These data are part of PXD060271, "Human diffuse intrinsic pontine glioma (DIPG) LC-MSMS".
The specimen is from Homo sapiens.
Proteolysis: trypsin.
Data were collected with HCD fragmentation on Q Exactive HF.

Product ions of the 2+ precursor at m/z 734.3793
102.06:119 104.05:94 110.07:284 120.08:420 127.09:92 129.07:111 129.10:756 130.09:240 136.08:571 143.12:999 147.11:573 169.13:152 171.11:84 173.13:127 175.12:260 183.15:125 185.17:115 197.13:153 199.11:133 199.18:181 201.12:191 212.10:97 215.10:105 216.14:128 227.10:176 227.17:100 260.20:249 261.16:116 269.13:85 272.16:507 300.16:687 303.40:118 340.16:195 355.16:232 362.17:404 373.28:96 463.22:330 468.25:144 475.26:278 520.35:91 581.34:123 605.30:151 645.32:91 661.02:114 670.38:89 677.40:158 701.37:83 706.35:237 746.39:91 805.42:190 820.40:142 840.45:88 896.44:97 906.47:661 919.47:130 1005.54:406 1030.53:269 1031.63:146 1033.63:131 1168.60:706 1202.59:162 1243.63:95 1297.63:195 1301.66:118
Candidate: [Carbamidomethyl]-IEYVTVTPEGFR 80%
Fragment assignments: 102.06 imm. E; 120.08 imm. F; 136.08 imm. Y; 143.12 a_1; 171.11 b_1; 173.13 int(VT-CO); 175.12 y_1; 199.11 int(TP); 201.12 int(VT); 227.10 int(PE); 272.16 a_2; 300.16 b_2; 463.22 b_3; 605.30 y_5; 645.32 b_5-H2O; 706.35 y_6; 805.42 y_7; 906.47 y_8; 1005.54 y_9; 1168.60 y_10; 1297.63 y_11